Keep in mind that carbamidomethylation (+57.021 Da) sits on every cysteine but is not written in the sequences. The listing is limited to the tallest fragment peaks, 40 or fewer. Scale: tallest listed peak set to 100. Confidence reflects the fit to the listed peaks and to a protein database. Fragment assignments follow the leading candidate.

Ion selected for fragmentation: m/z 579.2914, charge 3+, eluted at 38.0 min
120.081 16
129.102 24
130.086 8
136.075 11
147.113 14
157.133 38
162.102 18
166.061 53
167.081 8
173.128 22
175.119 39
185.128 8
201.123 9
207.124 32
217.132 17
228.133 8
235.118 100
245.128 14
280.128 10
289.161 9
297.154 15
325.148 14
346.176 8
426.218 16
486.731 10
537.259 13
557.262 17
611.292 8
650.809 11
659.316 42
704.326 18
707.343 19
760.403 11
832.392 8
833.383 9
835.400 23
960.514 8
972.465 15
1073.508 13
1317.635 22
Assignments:
immonium F: 120.081
a(2): 157.133
y(1): 175.119
b(2): 185.128
internal PFT: 346.176
y(7)^2: 486.731
y(8)^2: 537.259
internal PFTHQ: 611.292
y(10)-17^2: 650.809
y(10)^2: 659.316
y(5): 707.343
y(6): 835.400
y(7): 972.465
y(8): 1073.508
y(10): 1317.635
Match: ALPHPFTHQQQFER
Chance of being right: 0.99
Mods: none
Chemical formula: C79H114N24O21
Precursor error: -3.8 ppm
Bonds covered: 7 of 13
Protein's organism: Mus musculus

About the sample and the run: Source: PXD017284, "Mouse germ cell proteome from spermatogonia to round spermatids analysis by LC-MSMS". Taxonomy: Mus musculus. The sample: material: male germ cells; fraction: fraction 4. Enzyme: trypsin. The peptide ions were fragmented by HCD; the mass spectrometer was Q Exactive HF.